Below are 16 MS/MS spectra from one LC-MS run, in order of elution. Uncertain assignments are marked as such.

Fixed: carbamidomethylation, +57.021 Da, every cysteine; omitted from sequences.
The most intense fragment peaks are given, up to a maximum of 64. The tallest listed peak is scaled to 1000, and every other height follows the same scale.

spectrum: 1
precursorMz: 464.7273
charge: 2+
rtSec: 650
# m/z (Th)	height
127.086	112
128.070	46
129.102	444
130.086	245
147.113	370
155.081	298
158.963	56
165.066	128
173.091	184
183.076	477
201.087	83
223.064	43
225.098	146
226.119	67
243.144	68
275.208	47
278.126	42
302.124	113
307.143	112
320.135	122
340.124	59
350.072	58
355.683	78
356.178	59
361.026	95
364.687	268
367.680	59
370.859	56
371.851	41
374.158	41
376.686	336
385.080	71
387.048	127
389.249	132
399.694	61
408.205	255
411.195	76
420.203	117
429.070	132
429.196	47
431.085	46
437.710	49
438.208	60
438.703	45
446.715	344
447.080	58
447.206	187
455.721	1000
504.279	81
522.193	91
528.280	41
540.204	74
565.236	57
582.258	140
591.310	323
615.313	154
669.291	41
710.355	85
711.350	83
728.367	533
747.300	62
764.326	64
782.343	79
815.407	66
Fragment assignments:
- y1 +K, 147.11
- y2 +K, 275.21
- y3 +N, 389.25
- y4 +D, 504.28
- y5 +S, 591.31
- y6 +H, 728.37
- y6^2, 364.69
- y7 +S, 815.41
- y7^2, 408.21
- b2 +[Acetyl]-AS, 201.09
- b5 +HSD, 540.20
- b7 +NK, 782.34
- y1-H2O, 129.10
- y1-NH3, 130.09
- y6-H2O, 710.36
- y6-H2O^2, 355.68
- y6-NH3^2, 356.18
- y7-NH3^2, 399.69
- b2-H2O, 183.08
- b3-H2O, 320.14
- b5-H2O, 522.19
- b7-H2O, 764.33
- a2, 173.09
- parent-H2O^2, 455.72
- SH internal, 225.10
- NK internal, 243.14
- HSD internal, 340.12
Plausible peptides: {"[Acetyl]-ASHSDNKK": "90%"}

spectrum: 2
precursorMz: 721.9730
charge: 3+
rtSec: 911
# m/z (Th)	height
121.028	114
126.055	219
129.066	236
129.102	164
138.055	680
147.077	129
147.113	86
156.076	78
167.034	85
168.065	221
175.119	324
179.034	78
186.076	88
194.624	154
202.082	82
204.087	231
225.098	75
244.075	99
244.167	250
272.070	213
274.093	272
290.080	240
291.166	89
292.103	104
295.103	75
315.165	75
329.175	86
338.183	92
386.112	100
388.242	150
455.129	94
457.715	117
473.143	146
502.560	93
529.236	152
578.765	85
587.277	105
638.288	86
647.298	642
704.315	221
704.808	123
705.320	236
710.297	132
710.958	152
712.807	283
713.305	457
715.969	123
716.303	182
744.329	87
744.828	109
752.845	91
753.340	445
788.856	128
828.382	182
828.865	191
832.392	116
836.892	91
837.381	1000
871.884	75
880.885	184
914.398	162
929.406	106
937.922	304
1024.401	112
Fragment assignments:
- y1 +R, 175.12
- y3 +GR, 388.24
- y3^2, 194.62
- y6^2 +PGD, 329.18
- y8^2 +PC, 457.72
- y11^2 +GGQ, 578.77
- y12^2 +H, 647.30
- y13^2 +N[Deamidated], 704.81
- y14^2 +P, 753.34
- y15^2 +A, 788.86
- y16^2 +P, 837.38
- y18^2 +NS, 937.92
- b2 +EC, 290.08
- y12-H2O^2, 638.29
- y14-H2O^2, 744.33
- y14-NH3^2, 744.83
- y16-H2O^2, 828.38
- y16-NH3^2, 828.87
- y17-H2O^2, 871.88
- y18-NH3^2, 929.41
- b2-H2O, 272.07
- b3-H2O, 386.11
- b4-H2O, 473.14
- parent-H2O^3, 715.97
- parent-NH3^3, 716.30
- NS internal, 202.08
Plausible peptides: {"ECNSPAPN[Deamidated]HGGQPCPGDGRR": "98%"}

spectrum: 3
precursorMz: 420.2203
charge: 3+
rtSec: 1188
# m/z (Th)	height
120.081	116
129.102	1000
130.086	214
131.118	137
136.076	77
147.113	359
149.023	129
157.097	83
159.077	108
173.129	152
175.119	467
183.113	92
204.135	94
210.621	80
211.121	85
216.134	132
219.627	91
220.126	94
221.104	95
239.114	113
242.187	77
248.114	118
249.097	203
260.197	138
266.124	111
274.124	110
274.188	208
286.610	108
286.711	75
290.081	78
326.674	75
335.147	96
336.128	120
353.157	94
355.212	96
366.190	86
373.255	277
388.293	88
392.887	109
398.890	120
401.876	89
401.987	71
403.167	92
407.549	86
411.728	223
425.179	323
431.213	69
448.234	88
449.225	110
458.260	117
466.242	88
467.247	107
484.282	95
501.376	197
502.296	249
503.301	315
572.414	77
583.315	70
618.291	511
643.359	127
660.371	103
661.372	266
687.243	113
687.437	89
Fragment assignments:
- y1 +K, 147.11
- y3 +K[Methyl]V, 388.29
- y4 +L, 501.38
- y5 +A, 572.41
- y5^2, 286.71
- y6 +D, 687.44
- b2 +HT, 239.11
- b4 +AD, 425.18
- b5^2 +M[Oxidation], 286.61
- b6 +D, 687.24
- y1-H2O, 129.10
- y1-NH3, 130.09
- b2-H2O, 221.10
- a2, 211.12
- parent-CH4SO^3, 398.89
Plausible peptides: {"HTADM[Oxidation]DALK[Methyl]VK": "40%", "something unlisted": "60%"}

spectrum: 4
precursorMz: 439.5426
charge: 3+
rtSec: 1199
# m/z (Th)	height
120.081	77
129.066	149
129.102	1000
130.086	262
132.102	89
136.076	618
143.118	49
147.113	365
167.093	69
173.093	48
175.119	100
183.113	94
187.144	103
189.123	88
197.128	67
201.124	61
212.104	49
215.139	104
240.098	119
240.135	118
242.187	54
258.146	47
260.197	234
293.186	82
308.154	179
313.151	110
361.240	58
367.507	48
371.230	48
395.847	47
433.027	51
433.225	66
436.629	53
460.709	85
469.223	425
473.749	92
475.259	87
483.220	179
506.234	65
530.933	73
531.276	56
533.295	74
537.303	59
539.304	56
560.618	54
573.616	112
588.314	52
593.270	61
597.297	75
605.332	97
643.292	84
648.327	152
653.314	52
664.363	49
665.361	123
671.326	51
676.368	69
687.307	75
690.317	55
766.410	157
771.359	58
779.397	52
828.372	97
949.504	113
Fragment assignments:
- y1 +L, 132.10
- y2 +G, 189.12
- b4, 506.23
- b5 +H, 643.29
- b6 +Q, 771.36
- b7 +G, 828.37
- b8^2 +H, 483.22
- b10^2 +YG, 593.27
- b5-H2O^2, 313.15
- imm(Y), 136.08
Plausible peptides: {"GREYHQGHYGL": "80%", "something unlisted": "20%"}

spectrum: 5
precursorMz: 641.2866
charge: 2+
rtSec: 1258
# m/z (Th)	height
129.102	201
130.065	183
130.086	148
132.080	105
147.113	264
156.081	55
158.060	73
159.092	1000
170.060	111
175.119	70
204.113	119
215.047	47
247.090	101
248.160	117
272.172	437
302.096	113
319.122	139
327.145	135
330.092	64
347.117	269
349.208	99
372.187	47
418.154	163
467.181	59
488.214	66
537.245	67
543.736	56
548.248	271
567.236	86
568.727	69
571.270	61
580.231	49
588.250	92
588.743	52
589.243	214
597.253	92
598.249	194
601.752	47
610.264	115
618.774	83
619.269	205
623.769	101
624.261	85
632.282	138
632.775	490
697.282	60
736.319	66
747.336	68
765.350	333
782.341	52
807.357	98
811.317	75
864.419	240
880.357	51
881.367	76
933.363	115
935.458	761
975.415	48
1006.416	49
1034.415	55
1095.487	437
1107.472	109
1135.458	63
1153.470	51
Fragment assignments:
- y1 +K, 147.11
- y2 +T, 248.16
- y3 +T, 349.21
- y5 +AE[Cation:Na], 571.27
- y7 +GH, 765.35
- y8 +V, 864.42
- y9 +A, 935.46
- y10 +C, 1095.49
- y10^2, 548.25
- b2 +WC, 347.12
- b3 +A, 418.15
- b7, 782.34
- b8 +E[Cation:Na], 933.36
- b8^2, 467.18
- b9 +T, 1034.42
- b10 +T, 1135.46
- y1-H2O, 129.10
- y1-NH3, 130.09
- y7-H2O, 747.34
- a2, 319.12
- a9, 1006.42
- a10, 1107.47
- parent-H2O^2, 632.28
- parent-NH3^2, 632.78
- imm(W), 159.09
Plausible peptides: {"WCAVGHAETTK with a sodium ion in place of a proton (+21.982 Da); the site is not settled": "90%"}

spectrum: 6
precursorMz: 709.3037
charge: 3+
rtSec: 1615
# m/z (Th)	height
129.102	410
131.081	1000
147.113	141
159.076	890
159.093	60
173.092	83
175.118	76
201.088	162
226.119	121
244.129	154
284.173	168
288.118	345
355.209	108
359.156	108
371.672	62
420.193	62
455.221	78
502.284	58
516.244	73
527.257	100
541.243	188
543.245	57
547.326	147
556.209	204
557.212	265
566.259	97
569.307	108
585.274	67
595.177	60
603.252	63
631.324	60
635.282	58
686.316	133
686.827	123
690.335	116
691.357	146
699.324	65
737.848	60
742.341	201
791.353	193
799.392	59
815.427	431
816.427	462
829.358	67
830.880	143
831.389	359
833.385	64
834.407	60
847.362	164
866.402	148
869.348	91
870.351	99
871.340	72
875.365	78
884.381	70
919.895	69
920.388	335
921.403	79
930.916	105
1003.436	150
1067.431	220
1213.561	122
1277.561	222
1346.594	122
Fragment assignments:
- y1 +K, 147.11
- y2 +H, 284.17
- y3 +A, 355.21
- y4 +F, 502.28
- y5 +E, 631.32
- y6 +C, 791.35
- y7 +E, 920.39
- y8 +M[Oxidation], 1067.43
- y14^2, 884.38
- y15^2 +A, 919.90
- b2 +SA, 159.08
- b3 +E, 288.12
- b4 +A, 359.16
- y1-H2O, 129.10
- y8-CH4SO, 1003.44
- y14-H2O^2, 875.37
- a2, 131.08
Plausible peptides: {"SAEAADKCP[Oxidation]LM[Oxidation]ECEFAHK": "35%", "something unlisted": "65%"}

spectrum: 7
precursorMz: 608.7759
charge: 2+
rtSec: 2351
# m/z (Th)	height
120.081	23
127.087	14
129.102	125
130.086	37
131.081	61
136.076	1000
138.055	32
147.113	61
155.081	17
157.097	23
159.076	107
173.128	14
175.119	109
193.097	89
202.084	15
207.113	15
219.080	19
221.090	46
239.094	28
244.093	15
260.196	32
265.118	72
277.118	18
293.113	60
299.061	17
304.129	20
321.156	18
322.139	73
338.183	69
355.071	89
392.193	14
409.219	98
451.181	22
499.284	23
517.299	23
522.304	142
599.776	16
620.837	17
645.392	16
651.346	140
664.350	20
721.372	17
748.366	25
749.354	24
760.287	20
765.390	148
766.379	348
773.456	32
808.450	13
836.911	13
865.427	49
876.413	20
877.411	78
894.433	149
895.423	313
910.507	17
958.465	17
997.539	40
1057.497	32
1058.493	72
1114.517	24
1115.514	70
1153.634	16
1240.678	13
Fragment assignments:
- y1 +R, 175.12
- y2 +Y, 338.18
- y3 +A, 409.22
- y4 +L, 522.30
- y5 +E, 651.35
- y6 +N[Deamidated], 766.38
- y7 +E, 895.42
- y8 +Y, 1058.49
- y9 +G, 1115.51
- b2 +TG, 159.08
- b3 +Y, 322.14
- b4 +E, 451.18
- y2-NH3, 321.16
- y3-NH3, 392.19
- y6-H2O, 748.37
- y6-NH3, 749.35
- y7-H2O, 877.41
- b3-H2O, 304.13
- a2, 131.08
- parent-H2O^2, 599.78
- GY-CO internal, 193.10
- GY internal, 221.09
- YE-CO internal, 265.12
- YE internal, 293.11
- imm(Y), 136.08
Plausible peptides: {"TGYEN[Deamidated]ELAYR": "95%"}

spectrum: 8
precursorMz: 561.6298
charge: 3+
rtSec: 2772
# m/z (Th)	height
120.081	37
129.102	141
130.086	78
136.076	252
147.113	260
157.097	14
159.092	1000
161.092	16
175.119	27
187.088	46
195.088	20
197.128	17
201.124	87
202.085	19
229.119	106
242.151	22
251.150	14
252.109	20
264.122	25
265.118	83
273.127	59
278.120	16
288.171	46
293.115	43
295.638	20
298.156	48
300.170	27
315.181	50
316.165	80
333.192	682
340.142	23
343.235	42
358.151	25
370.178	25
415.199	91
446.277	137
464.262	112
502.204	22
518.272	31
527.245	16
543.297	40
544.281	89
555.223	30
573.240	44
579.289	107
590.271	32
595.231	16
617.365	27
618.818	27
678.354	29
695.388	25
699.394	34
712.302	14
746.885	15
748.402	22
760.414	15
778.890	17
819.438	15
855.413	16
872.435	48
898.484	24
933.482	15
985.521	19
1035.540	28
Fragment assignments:
- y1 +K, 147.11
- y3 +PV, 343.24
- y6 +PMQ, 699.39
- y8 +AQ, 898.48
- y9 +H, 1035.54
- y9^2, 518.27
- y12^2 +LQI, 695.39
- b2 +YE, 293.12
- y1-H2O, 129.10
- y1-NH3, 130.09
- a2, 265.12
- imm(Y), 136.08
Plausible peptides: {"YELQIHAQPMQPVK at M+1": "80%", "something unlisted": "20%"}

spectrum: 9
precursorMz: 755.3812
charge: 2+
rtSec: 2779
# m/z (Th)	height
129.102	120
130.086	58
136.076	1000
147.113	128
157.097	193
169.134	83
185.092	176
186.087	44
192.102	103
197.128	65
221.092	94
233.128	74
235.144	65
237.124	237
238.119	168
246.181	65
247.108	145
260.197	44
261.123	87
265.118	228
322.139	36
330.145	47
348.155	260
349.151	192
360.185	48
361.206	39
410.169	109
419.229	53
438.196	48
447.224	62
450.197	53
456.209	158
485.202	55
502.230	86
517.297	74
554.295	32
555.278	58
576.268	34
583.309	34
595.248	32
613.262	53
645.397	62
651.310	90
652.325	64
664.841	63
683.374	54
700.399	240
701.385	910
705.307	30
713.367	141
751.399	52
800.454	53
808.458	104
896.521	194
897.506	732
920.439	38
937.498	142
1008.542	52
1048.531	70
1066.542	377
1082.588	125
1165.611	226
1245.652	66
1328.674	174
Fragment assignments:
- y1 +K, 147.11
- y2 +V, 246.18
- y3 +N[Deamidated], 361.21
- y7, 701.39
- y8 +V, 800.45
- y9 +P, 897.51
- y11 +GQ, 1082.59
- y12 +Y, 1245.65
- b2 +YT, 265.12
- b4 +YG, 485.20
- b5 +Q, 613.26
- y1-H2O, 129.10
- y1-NH3, 130.09
- y7-H2O, 683.37
- y10-NH3, 1008.54
- y13-H2O, 1328.67
- y13-H2O^2, 664.84
- b2-H2O, 247.11
- b3-H2O, 410.17
- b5-H2O, 595.25
- a2, 237.12
- PV-CO internal, 169.13
- GQ internal, 186.09
- PV internal, 197.13
- YG internal, 221.09
- TYG internal, 322.14
- YGQ internal, 349.15
- TYGQ internal, 450.20
- PGSVN[Deamidated] internal, 456.21
- PGSVN[Deamidated]V internal, 555.28
- imm(Y), 136.08
Plausible peptides: {"YTYGQPVPGSVN[Deamidated]VK": "98%"}

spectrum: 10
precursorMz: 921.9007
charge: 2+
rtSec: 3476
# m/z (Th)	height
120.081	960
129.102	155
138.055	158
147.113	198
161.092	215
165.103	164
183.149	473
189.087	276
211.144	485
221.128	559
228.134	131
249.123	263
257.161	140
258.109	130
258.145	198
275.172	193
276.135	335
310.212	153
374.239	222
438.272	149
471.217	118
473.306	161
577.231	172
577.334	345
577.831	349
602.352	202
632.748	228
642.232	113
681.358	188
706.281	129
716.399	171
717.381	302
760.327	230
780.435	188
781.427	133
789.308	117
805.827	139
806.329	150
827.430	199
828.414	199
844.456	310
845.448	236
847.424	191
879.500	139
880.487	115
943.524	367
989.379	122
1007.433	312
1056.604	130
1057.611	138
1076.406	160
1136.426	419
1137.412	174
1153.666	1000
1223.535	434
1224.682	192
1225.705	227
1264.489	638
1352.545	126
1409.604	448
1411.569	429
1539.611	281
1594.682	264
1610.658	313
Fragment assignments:
- y7, 847.42
- y10 +SEC, 1223.54
- y12 +GE, 1409.60
- y14 +GQ, 1594.68
- b2 +TF, 249.12
- y13-H2O^2, 760.33
- a2, 221.13
- imm(F), 120.08
Plausible peptides: {"TFGQGESECGERPLFE": "45%", "something unlisted": "55%"}

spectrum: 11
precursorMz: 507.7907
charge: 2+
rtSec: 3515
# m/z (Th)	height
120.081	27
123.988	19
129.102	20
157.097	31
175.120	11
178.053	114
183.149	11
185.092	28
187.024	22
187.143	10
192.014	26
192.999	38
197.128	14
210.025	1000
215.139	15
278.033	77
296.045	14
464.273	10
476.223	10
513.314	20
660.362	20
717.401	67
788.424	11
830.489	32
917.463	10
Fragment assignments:
- y1 +R, 175.12
- y5, 513.31
- y7 +GF, 717.40
- y8 +L, 830.49
- y9^2 +P, 464.27
- b2 +SP, 185.09
- a2, 157.10
- imm(F), 120.08
Plausible peptides: {"SPLGFGLAPR": "90%"}

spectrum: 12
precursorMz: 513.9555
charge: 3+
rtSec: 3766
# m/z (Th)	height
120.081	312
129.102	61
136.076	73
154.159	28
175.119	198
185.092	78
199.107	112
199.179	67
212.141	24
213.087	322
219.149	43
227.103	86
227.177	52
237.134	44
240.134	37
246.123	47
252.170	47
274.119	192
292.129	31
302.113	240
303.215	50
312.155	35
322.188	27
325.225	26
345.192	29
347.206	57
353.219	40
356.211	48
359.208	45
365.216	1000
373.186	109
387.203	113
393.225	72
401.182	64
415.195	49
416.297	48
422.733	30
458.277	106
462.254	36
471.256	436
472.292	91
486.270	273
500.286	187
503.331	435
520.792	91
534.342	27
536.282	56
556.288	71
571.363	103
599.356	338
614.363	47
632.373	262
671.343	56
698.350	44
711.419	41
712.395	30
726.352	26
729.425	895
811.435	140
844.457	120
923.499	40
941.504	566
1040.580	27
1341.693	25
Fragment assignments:
- y1 +R, 175.12
- y2 +K, 303.22
- y3 +L, 416.30
- y4 +S, 503.33
- y4^2, 252.17
- y5 +E, 632.37
- y6 +P, 729.43
- y6^2, 365.22
- y7 +D, 844.46
- y7^2, 422.73
- y8 +P, 941.50
- y8^2, 471.26
- y9 +V, 1040.58
- y9^2, 520.79
- b2 +IL, 227.18
- b4 +S[Dehydrated]G, 353.22
- b5 +F, 500.29
- b6 +V, 599.36
- b8 +PD, 811.44
- y5-H2O, 614.36
- y6-H2O, 711.42
- y6-NH3, 712.40
- y6-H2O^2, 356.21
- y8-H2O, 923.50
- y8-H2O^2, 462.25
- a2, 199.18
- a4, 325.23
- a5, 472.29
- a6, 571.36
- PD-CO internal, 185.09
- PE-CO internal, 199.11
- PD internal, 213.09
- PE internal, 227.10
- LS[Dehydrated]G internal, 240.13
- S[Dehydrated]GF internal, 274.12
- VPD internal, 312.16
- S[Dehydrated]GFV internal, 373.19
- LS[Dehydrated]GF internal, 387.20
- imm(F), 120.08
Plausible peptides: {"ILS[Dehydrated]GFVPDPESLKR": "85%", "something unlisted": "15%"}

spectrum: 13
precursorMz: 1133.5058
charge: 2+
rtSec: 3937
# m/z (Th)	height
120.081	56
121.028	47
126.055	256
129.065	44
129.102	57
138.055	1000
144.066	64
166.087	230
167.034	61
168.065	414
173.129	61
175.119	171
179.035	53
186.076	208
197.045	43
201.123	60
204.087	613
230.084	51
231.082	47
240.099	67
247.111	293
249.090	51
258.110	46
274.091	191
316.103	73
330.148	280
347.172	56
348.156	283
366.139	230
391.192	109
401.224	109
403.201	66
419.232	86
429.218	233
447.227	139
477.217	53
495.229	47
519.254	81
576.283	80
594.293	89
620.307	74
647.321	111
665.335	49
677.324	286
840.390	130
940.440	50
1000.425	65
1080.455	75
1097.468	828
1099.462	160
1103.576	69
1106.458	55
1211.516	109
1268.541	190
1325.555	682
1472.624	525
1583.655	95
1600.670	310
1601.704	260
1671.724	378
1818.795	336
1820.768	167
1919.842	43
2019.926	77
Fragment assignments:
- y1 +R, 175.12
- y3 +SE, 391.19
- y4 +Q, 519.25
- y5 +T, 620.31
- y6 +G, 677.32
- y7 +Y, 840.39
- y8 +C, 1000.43
- y9 +P, 1097.47
- y10 +N, 1211.52
- y11 +G, 1268.54
- y12 +G, 1325.56
- y13 +F, 1472.62
- y14 +Q, 1600.67
- y15 +A, 1671.72
- y16 +F, 1818.80
- b2 +VM[Oxidation], 247.11
- b3 +T, 348.16
- b4 +V, 447.23
- b5 +F, 594.29
- b6 +A, 665.34
- y9-NH3, 1080.46
- y14-NH3, 1583.66
- b3-H2O, 330.15
- b4-H2O, 429.22
- b5-H2O, 576.28
- b6-H2O, 647.32
- a4, 419.23
- TV-CO internal, 173.13
- TV internal, 201.12
- M[Oxidation]T-H2O internal, 231.08
- M[Oxidation]T internal, 249.09
- FAQ internal, 347.17
- M[Oxidation]TVF internal, 495.23
- imm(F), 120.08
Plausible peptides: {"VM[Oxidation]TVFAQFGGNPCYGTQSER at M+1": "99%"}

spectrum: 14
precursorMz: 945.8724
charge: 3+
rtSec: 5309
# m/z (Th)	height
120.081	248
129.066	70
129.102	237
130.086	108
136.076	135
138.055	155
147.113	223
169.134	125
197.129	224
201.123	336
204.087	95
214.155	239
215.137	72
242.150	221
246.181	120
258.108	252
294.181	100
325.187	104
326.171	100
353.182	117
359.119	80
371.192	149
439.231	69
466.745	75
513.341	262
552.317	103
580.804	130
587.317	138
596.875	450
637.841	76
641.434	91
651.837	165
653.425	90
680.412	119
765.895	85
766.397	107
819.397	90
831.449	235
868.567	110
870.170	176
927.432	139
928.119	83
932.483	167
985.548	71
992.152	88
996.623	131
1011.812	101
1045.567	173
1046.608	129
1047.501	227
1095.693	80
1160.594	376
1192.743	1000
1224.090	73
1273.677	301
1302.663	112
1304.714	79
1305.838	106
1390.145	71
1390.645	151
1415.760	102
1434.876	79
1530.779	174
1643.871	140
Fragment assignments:
- y1 +K, 147.11
- y2 +V, 246.18
- y5 +PAV, 513.34
- y6 +K, 641.43
- y8 +NL, 868.57
- y9 +Q, 996.62
- y10 +V, 1095.69
- y11 +P, 1192.74
- y11^2, 596.88
- y12 +L, 1305.84
- y12^2, 653.43
- y13 +E, 1434.88
- b3 +DIP, 326.17
- b9, 1047.50
- b10 +L, 1160.59
- b10^2, 580.80
- b11 +I, 1273.68
- b13 +QE, 1530.78
- b13^2, 765.90
- b14 +L, 1643.87
- y1-H2O, 129.10
- y1-NH3, 130.09
- a2, 201.12
- PV-CO internal, 169.13
- PV internal, 197.13
- IQ-CO internal, 214.16
- IQ internal, 242.15
- QE internal, 258.11
- PIN internal, 325.19
- IQE-H2O internal, 353.18
- IQE internal, 371.19
- PVQN internal, 439.23
- PVQNL internal, 552.32
- PVQNLK internal, 680.41
- b13^2 iso1, 766.40
Plausible peptides: {"DIPINHN[Deamidated]LELIQELPVQNLKPAVVK": "50%", "DIPIN[Deamidated]HNLELIQELPVQNLKPAVVK": "45%"}

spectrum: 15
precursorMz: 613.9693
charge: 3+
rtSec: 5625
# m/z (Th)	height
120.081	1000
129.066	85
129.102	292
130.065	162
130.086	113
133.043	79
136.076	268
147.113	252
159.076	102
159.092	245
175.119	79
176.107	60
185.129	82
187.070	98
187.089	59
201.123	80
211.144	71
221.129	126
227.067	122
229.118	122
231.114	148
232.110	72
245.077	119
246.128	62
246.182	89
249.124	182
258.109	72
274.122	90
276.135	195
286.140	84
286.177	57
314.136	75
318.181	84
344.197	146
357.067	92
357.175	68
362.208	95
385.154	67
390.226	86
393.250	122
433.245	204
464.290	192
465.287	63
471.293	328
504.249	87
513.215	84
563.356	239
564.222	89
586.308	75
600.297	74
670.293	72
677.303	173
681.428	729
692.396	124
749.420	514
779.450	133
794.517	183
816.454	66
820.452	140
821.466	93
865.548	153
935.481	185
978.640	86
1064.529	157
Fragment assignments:
- y1 +K, 147.11
- y2 +V, 246.18
- y3 +F, 393.25
- y4 +A, 464.29
- y5 +V, 563.36
- y6 +E, 692.40
- y7 +G, 749.42
- y8 +A, 820.45
- y9 +D, 935.48
- y10 +E, 1064.53
- b2 +GA, 129.07
- b3 +F, 276.14
- b5 +QC, 564.22
- b6 +L, 677.30
- y1-H2O, 129.10
- y1-NH3, 130.09
- AGE internal, 258.11
- GEV internal, 286.14
- VAF internal, 318.18
- AGEV internal, 357.18
- imm(F), 120.08
- imm(C(cam)), 133.04
Plausible peptides: {"GAFQCLVEDAGEVAFVK": "99%"}

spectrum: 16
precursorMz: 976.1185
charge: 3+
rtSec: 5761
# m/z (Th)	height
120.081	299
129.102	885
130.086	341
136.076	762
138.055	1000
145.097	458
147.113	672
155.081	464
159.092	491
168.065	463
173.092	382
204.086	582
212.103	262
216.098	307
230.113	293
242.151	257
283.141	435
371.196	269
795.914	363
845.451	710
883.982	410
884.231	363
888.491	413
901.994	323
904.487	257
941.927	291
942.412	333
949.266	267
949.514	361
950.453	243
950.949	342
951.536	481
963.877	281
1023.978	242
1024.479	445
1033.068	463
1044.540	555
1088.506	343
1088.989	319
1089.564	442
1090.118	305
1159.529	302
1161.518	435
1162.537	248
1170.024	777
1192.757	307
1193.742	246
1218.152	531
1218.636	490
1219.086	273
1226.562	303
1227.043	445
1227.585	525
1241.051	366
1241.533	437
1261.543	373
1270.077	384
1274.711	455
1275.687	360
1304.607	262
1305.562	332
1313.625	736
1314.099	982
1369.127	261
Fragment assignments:
- y1 +K, 147.11
- y9, 1044.54
- y17^2, 950.45
- y18^2 +F, 1023.98
- y19^2 +E, 1088.51
- y20^2 +Y, 1170.02
- y21^2 +L, 1226.56
- y22^2 +S, 1270.08
- y23^2 +S, 1313.63
- b2 +AT, 173.09
- y1-H2O, 129.10
- y1-NH3, 130.09
- y17-NH3^2, 941.93
- y20-NH3^2, 1161.52
- y23-H2O^2, 1304.61
- y24-NH3^2, 1369.13
- b2-H2O, 155.08
- b3-H2O, 283.14
- a2, 145.10
- GIA internal, 242.15
- imm(F), 120.08
- imm(Y), 136.08
- imm(W), 159.09
- y17^2 iso1, 950.95
- y18^2 iso1, 1024.48
Plausible peptides: {"ATQSSLYEFGIAYNAIDGNQANNWIK with a potassium ion in place of a proton (+37.956 Da) (unlocalised)": "40%", "something unlisted": "60%"}

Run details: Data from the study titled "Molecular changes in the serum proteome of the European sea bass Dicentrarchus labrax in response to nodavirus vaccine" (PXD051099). The sample comes from Dicentrarchus labrax. The sample: material: blood serum. The proteins were cleaved with trypsin. Recorded on Orbitrap Exploris 480.